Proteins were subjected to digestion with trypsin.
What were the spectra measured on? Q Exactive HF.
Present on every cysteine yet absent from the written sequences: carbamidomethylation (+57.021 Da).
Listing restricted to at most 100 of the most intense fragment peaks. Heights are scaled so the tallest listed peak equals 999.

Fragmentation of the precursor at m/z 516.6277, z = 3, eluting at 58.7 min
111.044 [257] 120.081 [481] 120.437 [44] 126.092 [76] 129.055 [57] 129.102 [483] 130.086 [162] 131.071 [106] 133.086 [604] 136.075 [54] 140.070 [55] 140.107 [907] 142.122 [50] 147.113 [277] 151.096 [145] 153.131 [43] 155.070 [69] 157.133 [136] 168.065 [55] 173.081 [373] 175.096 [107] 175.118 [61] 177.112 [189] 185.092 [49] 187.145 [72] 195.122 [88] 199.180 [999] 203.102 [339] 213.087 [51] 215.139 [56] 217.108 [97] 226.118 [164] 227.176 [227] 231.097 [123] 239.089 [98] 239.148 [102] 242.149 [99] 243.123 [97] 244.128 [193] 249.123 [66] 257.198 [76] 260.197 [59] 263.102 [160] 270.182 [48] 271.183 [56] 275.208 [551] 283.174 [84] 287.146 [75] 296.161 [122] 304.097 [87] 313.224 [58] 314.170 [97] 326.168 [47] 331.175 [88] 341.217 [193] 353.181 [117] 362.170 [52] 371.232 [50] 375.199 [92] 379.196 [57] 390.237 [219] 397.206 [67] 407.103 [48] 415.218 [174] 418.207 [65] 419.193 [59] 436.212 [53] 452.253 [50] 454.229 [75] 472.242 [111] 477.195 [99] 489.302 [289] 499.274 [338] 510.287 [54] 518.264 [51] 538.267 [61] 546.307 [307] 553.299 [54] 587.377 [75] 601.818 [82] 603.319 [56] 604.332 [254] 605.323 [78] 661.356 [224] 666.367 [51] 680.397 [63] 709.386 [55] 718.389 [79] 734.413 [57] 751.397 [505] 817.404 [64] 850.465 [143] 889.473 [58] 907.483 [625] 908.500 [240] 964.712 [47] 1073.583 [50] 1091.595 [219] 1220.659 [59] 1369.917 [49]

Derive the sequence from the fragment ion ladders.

The uncharged mass of the precursor at m/z 516.6277 (3+) is 1546.861 Da.

From the C-terminus, the y series, with water plus one proton (19.018) as its origin:
y1 147.113: +128.095 = K
y2 275.208: +128.095 = K
y3 390.237: +115.029 = D
y4 489.302: +99.065 = V
y5 604.332: +115.030 = D
y6 751.397: +147.065 = F
y7 850.465: +99.068 = V
y8 907.483: +57.018 = G
y? 1091.595: +184.112 = a gap that may be A + L/I (this step gives no order)
The gap from the last y ion to the whole peptide (MH+) is 456.27, which corresponds to residues not identified by this step

Result: [456.27][184.112]GVFDVDKK, incomplete where a mass is shown.

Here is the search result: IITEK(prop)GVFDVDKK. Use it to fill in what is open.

456.27 = IITE (calculated 456.258)
184.112 = K(prop) (calculated 184.121)
Peptide mass: 1546.861 Da (calculated).

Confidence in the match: good, 90%
Peak assignments: {"imm(F)": 120.081, "y1-H2O": 129.102, "y1-NH3": 130.086, "y1": 147.113, "a2": 199.180, "b2": 227.176, "y2-H2O": 257.198, "y2": 275.208, "internal K(prop)GV": 341.217, "internal VFD": 362.170, "y3": 390.237, "internal TEK(prop)-H2O": 397.206, "internal TEK(prop)": 415.218, "internal GVFD": 419.193, "internal TEK(prop)G": 472.242, "internal FDVD": 477.195, "y4": 489.302, "y9(2+)": 546.307, "y10-H2O(2+)": 601.818, "y5": 604.332, "y11(2+)": 661.356, "b6-H2O": 680.397, "y12-NH3(2+)": 709.386, "y6": 751.397, "y7": 850.465, "y8-H2O": 889.473, "y8": 907.483, "y9-H2O": 1073.583, "y9": 1091.595, "y10": 1220.659}